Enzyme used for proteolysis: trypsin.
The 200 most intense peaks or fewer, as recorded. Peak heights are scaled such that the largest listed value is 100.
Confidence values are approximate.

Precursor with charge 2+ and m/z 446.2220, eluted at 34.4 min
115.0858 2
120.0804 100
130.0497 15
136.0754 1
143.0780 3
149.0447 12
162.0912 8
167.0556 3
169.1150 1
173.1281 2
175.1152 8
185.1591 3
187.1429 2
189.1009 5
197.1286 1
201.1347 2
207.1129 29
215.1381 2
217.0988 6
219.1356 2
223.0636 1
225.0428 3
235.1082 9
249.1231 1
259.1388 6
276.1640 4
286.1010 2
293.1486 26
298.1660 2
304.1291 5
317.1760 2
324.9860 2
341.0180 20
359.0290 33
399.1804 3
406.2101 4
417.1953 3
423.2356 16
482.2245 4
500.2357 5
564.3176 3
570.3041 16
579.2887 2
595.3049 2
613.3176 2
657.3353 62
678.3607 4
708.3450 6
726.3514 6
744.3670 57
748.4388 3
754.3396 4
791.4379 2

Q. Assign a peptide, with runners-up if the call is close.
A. FSSFFTR
Est. probability: 0.99

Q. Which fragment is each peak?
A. 120.0804: immonium F | 207.1129: a2 | 217.0988: b2-H2O | 235.1082: b2 | 249.1231: internal FT | 259.1388: y2-NH3 | 276.1640: y2 | 304.1291: b3-H2O | 406.2101: y3-NH3 | 423.2356: y3 | 570.3041: y4 | 657.3353: y5 | 726.3514: y6-H2O | 744.3670: y6